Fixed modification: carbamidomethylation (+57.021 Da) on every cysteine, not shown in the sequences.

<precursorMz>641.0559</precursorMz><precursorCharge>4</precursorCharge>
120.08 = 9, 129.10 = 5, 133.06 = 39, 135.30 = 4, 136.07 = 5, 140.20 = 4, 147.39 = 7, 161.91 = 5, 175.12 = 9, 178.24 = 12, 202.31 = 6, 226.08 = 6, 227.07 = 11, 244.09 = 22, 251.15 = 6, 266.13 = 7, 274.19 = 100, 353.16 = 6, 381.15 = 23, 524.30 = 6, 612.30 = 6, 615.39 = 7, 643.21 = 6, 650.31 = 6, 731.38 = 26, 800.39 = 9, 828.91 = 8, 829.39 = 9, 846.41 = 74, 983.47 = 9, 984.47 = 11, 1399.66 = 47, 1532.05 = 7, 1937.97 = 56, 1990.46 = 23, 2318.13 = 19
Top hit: DQDGAHPALGTVTSDLHN[Deamidated]GWVDVR, probability 90%
Chemical formula: C109H165N33O39
Mass error: +0.1 ppm
Explained intensity: 75%
Protein: E3 ubiquitin-protein ligase (LOC113497797, A0A7E5VYB1)
Marked peaks:
120.08 = 9 unassigned, 129.10 = 5 unassigned, 133.06 = 39 unassigned, 135.30 = 4 unassigned, 136.07 = 5 unassigned, 140.20 = 4 unassigned, 147.39 = 7 unassigned, 161.91 = 5 unassigned, 175.12 = 9 y1, 178.24 = 12 unassigned, 202.31 = 6 unassigned, 226.08 = 6 b2-H2O, 227.07 = 11 b2-NH3, 244.09 = 22 b2, 251.15 = 6 internal-LH, 266.13 = 7 internal-GAH, 274.19 = 100 y2, 353.16 = 6 unassigned, 381.15 = 23 internal-DGAH, 524.30 = 6 unassigned, 612.30 = 6 y23^4, 615.39 = 7 unassigned, 643.21 = 6 unassigned, 650.31 = 6 unassigned, 731.38 = 26 y6, 800.39 = 9 y14^2, 828.91 = 8 y15^2, 829.39 = 9 y7-NH3, 846.41 = 74 y7, 983.47 = 9 y8, 984.47 = 11 y8 isotope, 1399.66 = 47 y12, 1532.05 = 7 unassigned, 1937.97 = 56 y18, 1990.46 = 23 unassigned, 2318.13 = 19 y22

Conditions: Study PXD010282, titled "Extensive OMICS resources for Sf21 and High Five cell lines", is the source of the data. Organisms in this study: Spodoptera frugiperda and Trichoplusia ni. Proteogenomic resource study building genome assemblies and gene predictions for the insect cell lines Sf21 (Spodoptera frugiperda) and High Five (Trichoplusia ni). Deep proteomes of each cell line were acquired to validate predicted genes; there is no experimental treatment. Recorded for this sample: strain: High Five; material: cells; extract: tryptic peptides, high pH reversed-phase prefractionated; method: MaxQuant Andromeda peak list, HCD FTMS. Proteins were cut into peptides with trypsin. Processing: isotope clusters collapsed and converted to charge 1; other peaks left as measured.